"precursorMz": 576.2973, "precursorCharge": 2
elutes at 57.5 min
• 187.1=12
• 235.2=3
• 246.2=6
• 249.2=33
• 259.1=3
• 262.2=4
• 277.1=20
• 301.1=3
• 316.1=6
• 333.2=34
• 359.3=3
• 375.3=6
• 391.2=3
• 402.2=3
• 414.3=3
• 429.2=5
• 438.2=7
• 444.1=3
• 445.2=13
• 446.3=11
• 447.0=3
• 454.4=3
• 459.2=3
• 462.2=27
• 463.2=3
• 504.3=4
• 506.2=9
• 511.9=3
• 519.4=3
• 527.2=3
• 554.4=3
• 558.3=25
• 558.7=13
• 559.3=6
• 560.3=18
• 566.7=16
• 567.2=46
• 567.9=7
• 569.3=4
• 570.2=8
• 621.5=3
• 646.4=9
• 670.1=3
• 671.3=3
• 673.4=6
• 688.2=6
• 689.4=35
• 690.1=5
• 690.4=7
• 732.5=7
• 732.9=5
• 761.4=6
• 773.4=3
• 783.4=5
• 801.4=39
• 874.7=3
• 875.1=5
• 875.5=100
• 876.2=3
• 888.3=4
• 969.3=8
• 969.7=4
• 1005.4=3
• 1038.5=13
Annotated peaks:
262.2  y2+
375.3  y3+
462.2  y4+
646.4  y6+
761.4  y7+
875.5  y8+
438.2  y8++
1038.5  y9+
277.1  b2+
391.2  b3+
506.2  b4+
1005.4  b9+
445.2  y4-NH3+
558.3  y5-NH3+
259.1  b2-H2O+
560.3  b5-NH3+
673.4  b6-NH3+
249.2  a2+
567.2  parent-H2O++
463.2  y4+ isotope
What it could be:
1. IYNDAISIDK | near certain
Modified residues: none; Theoretical neutral mass: 1150.5870 Da; Error: -6.0 ppm; Share of listed intensity explained: 53%; Taxon: Prymnesium parvum; Neutral mass: 1150.580 Da; Order not shown by the fragments: A5-I6

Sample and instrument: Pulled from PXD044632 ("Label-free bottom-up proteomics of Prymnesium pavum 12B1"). Sample source (organism): Prymnesium parvum. Sample conditions: strain: 12B1; material: lyophilized cell pellet; extract: tryptic peptides (urea/SDS lysate). For digestion, trypsin was used. The instrument was Orbitrap Fusion, and the fragmentation method was CID. Expect fragment mass errors of up to 0.5 m/z.